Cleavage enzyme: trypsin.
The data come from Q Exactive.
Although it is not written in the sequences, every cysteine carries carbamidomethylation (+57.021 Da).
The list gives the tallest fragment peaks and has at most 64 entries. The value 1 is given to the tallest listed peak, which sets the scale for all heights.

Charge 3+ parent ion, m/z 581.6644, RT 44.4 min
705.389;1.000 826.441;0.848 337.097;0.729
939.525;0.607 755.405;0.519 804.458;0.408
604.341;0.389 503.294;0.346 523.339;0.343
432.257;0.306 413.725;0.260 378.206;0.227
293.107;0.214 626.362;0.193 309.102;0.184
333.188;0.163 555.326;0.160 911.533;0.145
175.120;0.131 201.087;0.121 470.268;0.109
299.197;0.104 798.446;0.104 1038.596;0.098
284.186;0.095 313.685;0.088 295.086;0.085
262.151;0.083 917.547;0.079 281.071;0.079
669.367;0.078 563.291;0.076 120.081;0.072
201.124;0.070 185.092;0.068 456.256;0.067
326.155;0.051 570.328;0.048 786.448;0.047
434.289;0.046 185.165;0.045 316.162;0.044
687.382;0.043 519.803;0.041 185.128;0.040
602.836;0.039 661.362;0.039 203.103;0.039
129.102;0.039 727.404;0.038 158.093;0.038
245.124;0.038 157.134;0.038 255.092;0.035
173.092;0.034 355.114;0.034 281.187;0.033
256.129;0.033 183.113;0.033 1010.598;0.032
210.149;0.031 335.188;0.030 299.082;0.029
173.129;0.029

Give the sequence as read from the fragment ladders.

The precursor at m/z 581.6644 with charge 3+ has a neutral mass of 1741.971 Da.

For the y series, read from the C-terminus and start from water plus a proton (19.018):
y1 175.120: +156.102 = R
y2 262.151: +87.031 = S
y3 333.188: +71.037 = A
y4 432.257: +99.069 = V
y5 503.294: +71.037 = A
y6 604.341: +101.047 = T
y7 705.389: +101.048 = T
y8 804.458: +99.069 = V
y9 917.547: +113.089 = L/I
Going from the last y ion to the whole peptide (MH+): 825.43 = an unassigned stretch

b series, read from the N-terminus, beginning at a proton (1.007):
b(n) 456.256: +455.249 = an unassigned stretch
b(n) 555.326: +99.070 = V
b(n) 626.362: +71.036 = A
b(n) 755.405: +129.043 = E
b(n) 826.441: +71.036 = A
b(n) 939.525: +113.084 = L/I
b(n) 1038.596: +99.071 = V

Reading, N- to C-terminus: [gap 455.249]VAEALVTTAVASR (unresolved stretches are given as masses). L is written for L/I.

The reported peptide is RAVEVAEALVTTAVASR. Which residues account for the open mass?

Gap 455.249 -> RAVE (455.249)
Its calculated mass is 1741.969 Da, and the precursor gives 1741.971.

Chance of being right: 99%
Fragment ions:
y7	705.389
b8	826.441
b9	939.525
b7	755.405
y8	804.458
y6	604.341
y5	503.294
y4	432.257
b8 2+	413.725
b7 2+	378.206
b6	626.362
y3	333.188
b5	555.326
a9	911.533
y1	175.120
int. AE	201.087
b9 2+	470.268
a8	798.446
b10	1038.596
b6 2+	313.685
y2	262.151
y9	917.547
int. VT	201.124
int. TT-H2O	185.092
b4	456.256
b11 2+	570.328
y8-H2O	786.448
y3-NH3	316.162
y7-H2O	687.382
b10 2+	519.803
int. AL	185.128
int. TT	203.103
y1-NH3	158.093
y2-NH3	245.124
int. AL-CO	157.134
int. TA	173.092
int. VT-H2O	183.113
a10	1010.598
int. VT-CO	173.129